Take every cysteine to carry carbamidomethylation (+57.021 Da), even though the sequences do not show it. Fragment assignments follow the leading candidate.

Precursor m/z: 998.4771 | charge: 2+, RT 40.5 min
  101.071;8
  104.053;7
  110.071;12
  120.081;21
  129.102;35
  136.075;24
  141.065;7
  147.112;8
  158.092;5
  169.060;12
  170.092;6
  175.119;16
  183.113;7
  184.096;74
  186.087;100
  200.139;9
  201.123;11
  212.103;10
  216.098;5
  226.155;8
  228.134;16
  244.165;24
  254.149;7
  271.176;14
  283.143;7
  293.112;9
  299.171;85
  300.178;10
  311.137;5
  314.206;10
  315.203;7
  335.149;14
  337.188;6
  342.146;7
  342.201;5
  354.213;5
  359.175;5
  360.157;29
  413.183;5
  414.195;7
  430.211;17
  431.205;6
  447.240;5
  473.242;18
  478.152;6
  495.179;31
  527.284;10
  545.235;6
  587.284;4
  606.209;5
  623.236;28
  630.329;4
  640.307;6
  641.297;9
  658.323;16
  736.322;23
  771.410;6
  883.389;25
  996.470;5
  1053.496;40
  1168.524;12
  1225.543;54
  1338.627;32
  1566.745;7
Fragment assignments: {"y1": 175.12, "y2": 335.15, "y3": 495.18, "y4": 623.24, "y5": 736.32, "y6": 883.39, "y7": 996.47, "y8": 1053.50, "y9": 1168.52, "y10": 1225.54, "y11": 1338.63, "y12": 1566.75, "b2": 186.09, "b3": 299.17, "b4": 430.21, "b5": 658.32, "b6": 771.41, "y3-NH3": 478.15, "y4-NH3": 606.21, "b2-NH3": 169.06, "b4-NH3": 413.18, "b5-H2O": 640.31, "b5-NH3": 641.30, "a2": 158.09, "a3": 271.18, "a5": 630.33, "int(NI-CO)": 200.14, "int(NI)": 228.13, "int(K[Succinyl]L-CO)": 314.21, "int(K[Succinyl]L)": 342.20, "int(NIM)": 359.18, "int(MK[Succinyl])": 360.16, "int(IMK[Succinyl])": 473.24, "int(NIMK[Succinyl])": 587.28, "immonium Q": 101.07, "immonium M": 104.05, "immonium F": 120.08}
Ranked matches:
1) ANIMK[Succinyl]LGDGLFLQCCR	99%
Mods: succinylation on K5 | Precursor mass error: +1.0 ppm | Backbone bonds with an ion: 14 of 15 | Source protein: Isocitrate dehydrogenase [NAD] subunit gamma 1, mitochondrial (Idh3g, P70404) | Position in protein: 222-237 | Protein's organism: Mus musculus

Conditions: Origin (species): Mus musculus. The sample: strain: C57BL/6; material: brain tissue; treatment: sham (saline injection); time: 3 days after surgery; extract: succinyllysine-enriched peptides. The proteins underwent trypsin digestion. Instrument used: Q Exactive HF. Fragmentation used: HCD.